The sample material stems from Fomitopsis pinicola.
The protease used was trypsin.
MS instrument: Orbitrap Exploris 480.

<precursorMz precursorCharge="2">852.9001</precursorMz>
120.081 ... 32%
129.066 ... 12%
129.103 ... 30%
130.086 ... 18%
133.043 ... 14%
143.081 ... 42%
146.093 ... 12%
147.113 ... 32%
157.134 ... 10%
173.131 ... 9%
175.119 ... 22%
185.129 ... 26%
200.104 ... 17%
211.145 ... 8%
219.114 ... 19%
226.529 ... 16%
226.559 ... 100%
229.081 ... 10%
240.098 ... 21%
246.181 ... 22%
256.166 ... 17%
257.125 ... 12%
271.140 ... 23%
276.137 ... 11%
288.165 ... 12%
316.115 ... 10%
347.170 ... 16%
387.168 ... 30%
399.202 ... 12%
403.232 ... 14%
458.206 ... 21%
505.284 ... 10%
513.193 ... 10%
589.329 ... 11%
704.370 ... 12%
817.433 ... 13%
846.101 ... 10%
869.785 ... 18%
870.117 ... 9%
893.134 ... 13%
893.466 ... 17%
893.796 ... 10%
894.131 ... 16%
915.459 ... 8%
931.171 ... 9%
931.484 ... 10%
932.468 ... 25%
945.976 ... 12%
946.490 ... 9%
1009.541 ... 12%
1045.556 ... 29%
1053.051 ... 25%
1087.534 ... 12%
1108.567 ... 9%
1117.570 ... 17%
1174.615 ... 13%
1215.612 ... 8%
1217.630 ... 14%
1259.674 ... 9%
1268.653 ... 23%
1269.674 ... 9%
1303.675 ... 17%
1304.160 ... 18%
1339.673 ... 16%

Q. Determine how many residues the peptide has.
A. The peptide has 15 residues.

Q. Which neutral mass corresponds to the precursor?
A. Result 1703.786 Da; calc: (m/z − 1.00728) × 2.

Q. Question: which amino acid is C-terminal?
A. Arginine (R).

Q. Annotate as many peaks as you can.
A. y1 +R at 175.12, y3 +ID at 403.23, y5 +SV at 589.33, y6 +D at 704.37, y7 +L at 817.43, y8 +D at 932.47, y9 +I at 1045.56, y10 +E at 1174.62, b2 +[Acetyl]-AD at 229.08, b3 +S at 316.12, y8-17 at 915.46, b5-18 at 513.19

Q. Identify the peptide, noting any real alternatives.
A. [Acetyl]-ADSNTEIDLDSVIDR (0.99)